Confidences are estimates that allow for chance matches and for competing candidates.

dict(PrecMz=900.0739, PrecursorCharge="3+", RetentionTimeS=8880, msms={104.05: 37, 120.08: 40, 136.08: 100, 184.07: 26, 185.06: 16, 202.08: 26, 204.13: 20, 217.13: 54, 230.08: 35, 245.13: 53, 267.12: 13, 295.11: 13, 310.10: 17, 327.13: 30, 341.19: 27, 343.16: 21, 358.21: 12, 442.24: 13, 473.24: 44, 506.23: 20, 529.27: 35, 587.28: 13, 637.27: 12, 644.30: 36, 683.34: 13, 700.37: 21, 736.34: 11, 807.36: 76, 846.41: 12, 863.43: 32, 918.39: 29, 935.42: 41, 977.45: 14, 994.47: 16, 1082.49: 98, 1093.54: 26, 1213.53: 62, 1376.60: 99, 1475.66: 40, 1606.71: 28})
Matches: {"NDPFIDLNYMVYMFQYDSTHGK": "98%"}
Modified residues: none | Elemental formula: C123H172N28O37S2 | Monoisotopic mass: 2697.1880 Da | Error: +4.4 ppm | Matched intensity: 87% | Cleavages seen: 15 of 21 | Source protein: Glyceraldehyde-3-phosphate dehydrogenase (GAPDH, P04406) | Position in protein: 34-55 | Organism: Homo sapiens | Precursor neutral mass: 2697.200 Da | Order not fixed by the main ion series: N1-D2, F4-I5, D6-Y9, G21-K22
Fragment ions: immonium M 104.05; immonium F 120.08; immonium Y 136.08; a_2 202.08; y_2 204.13; PF-CO internal 217.13; b_2 230.08; PF internal 245.13; YM-CO internal 267.12; YM internal 295.11; b_3-NH3 310.10; b_3 327.13; y_3 341.19; DLN internal 343.16; PFI internal 358.21; y_4 442.24; DPFI internal 473.24; DLNY internal 506.23; y_5 529.27; b_5 587.28; y_6 644.30; PFIDLN internal 700.37; y_7 807.36; y_8-NH3 918.39; y_8 935.42; y_9 1082.49; y_10 1213.53; y_11 1376.60; y_12 1475.66; y_13 1606.71

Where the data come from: This one is from Homo sapiens. Sample details: material: stimulated saliva; extract: LysC and trypsin digest; method: nano-LC C18 reversed phase, Q Exactive HF, top12 DDA HCD. Fragmentation by HCD.